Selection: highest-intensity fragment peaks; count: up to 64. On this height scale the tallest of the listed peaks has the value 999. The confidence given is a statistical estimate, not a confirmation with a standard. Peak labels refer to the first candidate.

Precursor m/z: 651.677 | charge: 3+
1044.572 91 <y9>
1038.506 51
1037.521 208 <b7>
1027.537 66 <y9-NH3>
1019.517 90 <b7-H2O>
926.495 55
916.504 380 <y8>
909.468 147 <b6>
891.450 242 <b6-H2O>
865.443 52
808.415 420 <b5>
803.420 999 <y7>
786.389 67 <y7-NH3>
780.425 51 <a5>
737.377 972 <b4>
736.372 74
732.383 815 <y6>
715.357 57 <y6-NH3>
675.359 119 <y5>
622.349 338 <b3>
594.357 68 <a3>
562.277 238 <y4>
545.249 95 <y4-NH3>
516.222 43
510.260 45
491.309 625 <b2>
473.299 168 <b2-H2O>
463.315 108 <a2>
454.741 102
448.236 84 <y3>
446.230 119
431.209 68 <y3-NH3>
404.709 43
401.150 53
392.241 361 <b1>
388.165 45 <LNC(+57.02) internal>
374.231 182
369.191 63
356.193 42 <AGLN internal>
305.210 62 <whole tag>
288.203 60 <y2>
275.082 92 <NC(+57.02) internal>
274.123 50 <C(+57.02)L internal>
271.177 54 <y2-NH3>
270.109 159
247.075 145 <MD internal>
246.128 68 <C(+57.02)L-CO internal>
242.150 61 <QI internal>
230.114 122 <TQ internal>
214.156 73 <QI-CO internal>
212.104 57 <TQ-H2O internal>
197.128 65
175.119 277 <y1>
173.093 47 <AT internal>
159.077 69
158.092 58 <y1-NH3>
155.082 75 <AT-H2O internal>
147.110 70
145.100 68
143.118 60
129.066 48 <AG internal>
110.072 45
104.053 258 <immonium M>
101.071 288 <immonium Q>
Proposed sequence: (+304.21)-SVMDATQIAGLNC(+57.02)LR
Conf.: 99%
Runners-up: -
Modified residues: an iTRAQ 8-plex tag on the N-terminus and carbamidomethylation on C13; Molecular formula: C74[13C]7H141N24[15N]O26S2; Bond coverage: 14 of 14

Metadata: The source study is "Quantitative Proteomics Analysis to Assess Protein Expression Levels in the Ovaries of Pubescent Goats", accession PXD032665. Sample from Capra hircus. Sample details: strain: Anhui white goat; material: ovary; itraq mix: prepubertal and pubertal ovaries. Proteolysis: trypsin. The instrument in this experiment was Q Exactive HF.